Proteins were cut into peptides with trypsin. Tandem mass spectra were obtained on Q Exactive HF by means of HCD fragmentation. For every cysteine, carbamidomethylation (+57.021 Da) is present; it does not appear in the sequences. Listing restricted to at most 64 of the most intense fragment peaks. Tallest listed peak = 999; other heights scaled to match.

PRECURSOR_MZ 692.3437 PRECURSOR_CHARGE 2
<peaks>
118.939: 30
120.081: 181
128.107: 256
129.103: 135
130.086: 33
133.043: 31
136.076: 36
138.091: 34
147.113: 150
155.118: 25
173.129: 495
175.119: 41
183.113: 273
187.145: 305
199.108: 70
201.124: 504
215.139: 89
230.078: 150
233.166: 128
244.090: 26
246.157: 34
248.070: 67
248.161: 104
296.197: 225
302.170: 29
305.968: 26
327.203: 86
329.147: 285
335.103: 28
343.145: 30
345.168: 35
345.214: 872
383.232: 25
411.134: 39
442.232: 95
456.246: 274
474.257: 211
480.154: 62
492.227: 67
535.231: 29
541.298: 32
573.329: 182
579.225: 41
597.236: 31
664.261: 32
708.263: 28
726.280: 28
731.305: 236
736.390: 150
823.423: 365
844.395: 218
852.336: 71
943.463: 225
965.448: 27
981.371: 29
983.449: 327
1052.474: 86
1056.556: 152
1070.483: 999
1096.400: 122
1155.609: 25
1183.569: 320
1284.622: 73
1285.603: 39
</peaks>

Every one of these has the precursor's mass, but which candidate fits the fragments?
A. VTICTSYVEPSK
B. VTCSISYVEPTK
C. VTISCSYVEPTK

Answer: C
b and y ion matches: 5 for A, 10 for B and 13 for C.

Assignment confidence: 0.99
Fragment ions: 147.113 -> y1 | 248.161 -> y2 | 345.214 -> y3 | 474.257 -> y4 | 573.329 -> y5 | 736.390 -> y6 | 823.423 -> y7 | 983.449 -> y8 | 492.227 -> y8++ | 1070.483 -> y9 | 1183.569 -> y10 | 1284.622 -> y11 | 201.124 -> b2 | 129.103 -> y1-H2O | 130.086 -> y1-NH3 | 327.203 -> y3-H2O | 456.246 -> y4-H2O | 965.448 -> y8-H2O | 1052.474 -> y9-H2O | 183.113 -> b2-H2O | 296.197 -> b3-H2O | 383.232 -> b4-H2O | 173.129 -> a2 | 187.145 -> int. TI-CO | 199.108 -> int. PT | 215.139 -> int. TI | 248.070 -> int. SC | 302.170 -> int. TIS | 335.103 -> int. SCS | 411.134 -> int. CSY | 133.043 -> imm. C(cam) | 136.076 -> imm. Y